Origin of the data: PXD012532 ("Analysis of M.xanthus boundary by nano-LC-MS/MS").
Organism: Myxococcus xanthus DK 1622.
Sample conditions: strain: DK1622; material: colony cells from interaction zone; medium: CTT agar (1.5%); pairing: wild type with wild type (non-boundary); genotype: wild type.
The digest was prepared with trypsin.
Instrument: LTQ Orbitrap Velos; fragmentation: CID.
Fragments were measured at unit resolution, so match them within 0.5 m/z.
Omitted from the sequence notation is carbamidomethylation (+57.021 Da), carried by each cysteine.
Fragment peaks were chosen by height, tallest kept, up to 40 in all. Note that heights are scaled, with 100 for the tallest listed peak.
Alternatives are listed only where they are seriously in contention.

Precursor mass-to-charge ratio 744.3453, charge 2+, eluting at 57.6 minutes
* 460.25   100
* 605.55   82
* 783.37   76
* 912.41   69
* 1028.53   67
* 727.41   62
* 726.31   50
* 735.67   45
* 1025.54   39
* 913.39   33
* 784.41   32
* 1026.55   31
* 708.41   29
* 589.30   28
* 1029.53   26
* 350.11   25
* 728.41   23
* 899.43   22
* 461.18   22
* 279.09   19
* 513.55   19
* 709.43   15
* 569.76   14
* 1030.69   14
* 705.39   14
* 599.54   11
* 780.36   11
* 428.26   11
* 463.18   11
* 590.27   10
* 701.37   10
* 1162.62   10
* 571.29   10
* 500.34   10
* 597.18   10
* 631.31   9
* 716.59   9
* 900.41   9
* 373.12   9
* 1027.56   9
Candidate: YDALLEGHEPGMR
ID confidence: probable, 90%
Other possibilities: -
PTMs: none | Chemical formula: C64H98N18O21S | Monoisotopic mass: 1486.6875 Da | Mass error: -7.7 ppm | Matched intensity: 81% | Backbone bonds with an ion: 8 of 12 | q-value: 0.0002 | Protein: Metal-dependent carboxypeptidase (MXAN_5988, Q1CZQ0) | Position in protein: 152-164 | Organism: Myxococcus xanthus | Precursor neutral mass: 1486.676 Da | Order not shown by the fragments: Y1-D2, P10-R13
Peak annotations:
b2 279.09
b3 350.11
y4 460.25
y4 isotope 461.18
b4 463.18
y9++ 513.55
y10++ 569.76
y5-H2O 571.29
y5 589.30
y5 isotope 590.27
y11++ 605.55
b6 705.39
y6-H2O 708.41
y6-H2O isotope 709.43
y6 726.31
parent-H2O++ 735.67
y7 783.37
y7 isotope 784.41
b8 899.43
b8 isotope 900.41
y8 912.41
y8 isotope 913.39
y9 1025.54
y9 isotope 1026.55
b9 1028.53
b9 isotope 1029.53